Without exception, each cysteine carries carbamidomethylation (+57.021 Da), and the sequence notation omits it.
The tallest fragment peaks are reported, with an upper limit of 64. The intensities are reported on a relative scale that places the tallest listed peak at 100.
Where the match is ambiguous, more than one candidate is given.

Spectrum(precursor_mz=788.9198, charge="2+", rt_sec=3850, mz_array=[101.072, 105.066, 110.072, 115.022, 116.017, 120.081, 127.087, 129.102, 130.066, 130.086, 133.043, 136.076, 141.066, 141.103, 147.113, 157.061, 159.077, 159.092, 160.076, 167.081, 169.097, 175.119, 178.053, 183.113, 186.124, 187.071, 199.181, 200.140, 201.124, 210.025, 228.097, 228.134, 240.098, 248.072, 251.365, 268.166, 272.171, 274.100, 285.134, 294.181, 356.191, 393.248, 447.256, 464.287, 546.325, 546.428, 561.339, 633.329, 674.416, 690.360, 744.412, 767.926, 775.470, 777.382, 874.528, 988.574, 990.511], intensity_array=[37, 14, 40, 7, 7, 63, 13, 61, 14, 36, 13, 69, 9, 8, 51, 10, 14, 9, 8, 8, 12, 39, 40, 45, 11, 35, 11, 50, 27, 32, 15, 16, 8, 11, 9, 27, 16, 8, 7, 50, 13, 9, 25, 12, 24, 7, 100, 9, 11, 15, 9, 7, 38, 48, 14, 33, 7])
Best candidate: (carb)-GESSGKNVTLPAVFK (85%) or GESSGK(carb)NVTLPAVFK (15%)
Too few site-determining ions to place the modification firmly.
Modifications: carbamylation on the N-terminus | Formula: C69H113N19O23 | Monoisotopic mass: 1575.8257 Da | Precursor error: -0.4 ppm | Matched intensity: 40% | Cleavages seen: 9 of 14 | Residues whose order the peaks leave open: G1-K6
Peak labels for the leading candidate: 147.11 (y1) | 294.18 (y2) | 393.25 (y3) | 464.29 (y4) | 561.34 (y5) | 674.42 (y6) | 775.47 (y7) | 874.53 (y8) | 988.57 (y9) | 129.10 (y1-H2O) | 130.09 (y1-NH3) | 447.26 (y4-NH3) | 633.33 (b13-H2O^2) | 268.17 (int PAV) | 120.08 (Imm-F)

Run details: Derived from Homo sapiens. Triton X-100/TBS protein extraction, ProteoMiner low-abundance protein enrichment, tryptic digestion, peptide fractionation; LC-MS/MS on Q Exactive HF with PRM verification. Experimental condition: material: colon tissue; method: LC-MS/MS, Q Exactive HF. enzyme=trypsin. Method used for fragmentation: HCD.